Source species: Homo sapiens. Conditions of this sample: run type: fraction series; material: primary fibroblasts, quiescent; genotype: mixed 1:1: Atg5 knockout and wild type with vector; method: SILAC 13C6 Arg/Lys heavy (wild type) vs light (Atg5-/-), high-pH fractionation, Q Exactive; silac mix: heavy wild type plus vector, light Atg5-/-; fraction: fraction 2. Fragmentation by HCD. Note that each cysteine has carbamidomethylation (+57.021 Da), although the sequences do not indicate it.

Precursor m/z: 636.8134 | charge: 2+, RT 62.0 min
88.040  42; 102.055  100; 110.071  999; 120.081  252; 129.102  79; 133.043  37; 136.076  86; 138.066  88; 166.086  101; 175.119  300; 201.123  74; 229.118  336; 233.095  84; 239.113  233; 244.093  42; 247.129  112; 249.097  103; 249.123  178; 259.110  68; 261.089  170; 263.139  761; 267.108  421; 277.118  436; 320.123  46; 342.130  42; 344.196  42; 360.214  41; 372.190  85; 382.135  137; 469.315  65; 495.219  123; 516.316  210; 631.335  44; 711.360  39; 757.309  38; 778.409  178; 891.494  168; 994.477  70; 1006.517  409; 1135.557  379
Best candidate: HEDIFDIIDR
ID confidence: 0.99
Modified residues: none; Stretches of unproven order: I7-D9
Fragment ions:
88.040  42 immonium D; 102.055  100 immonium E; 110.071  999 immonium H; 120.081  252 immonium F; 129.102  79 ?; 133.043  37 ?; 136.076  86 ?; 138.066  88 ?; 166.086  101 ?; 175.119  300 y_1; 201.123  74 internal-DI-CO; 229.118  336 internal-DI; 233.095  84 ?; 239.113  233 a_2; 244.093  42 ?; 247.129  112 ?; 249.097  103 b_2-H2O; 249.123  178 ?; 259.110  68 ?; 261.089  170 ?; 263.139  761 ?; 267.108  421 b_2; 277.118  436 ?; 320.123  46 ?; 342.130  42 ?; 344.196  42 ?; 360.214  41 ?; 372.190  85 ?; 382.135  137 b_3; 469.315  65 ?; 495.219  123 b_4; 516.316  210 y_4; 631.335  44 y_5; 711.360  39 ?; 757.309  38 b_6; 778.409  178 y_6; 891.494  168 y_7; 994.477  70 ?; 1006.517  409 y_8; 1135.557  379 y_9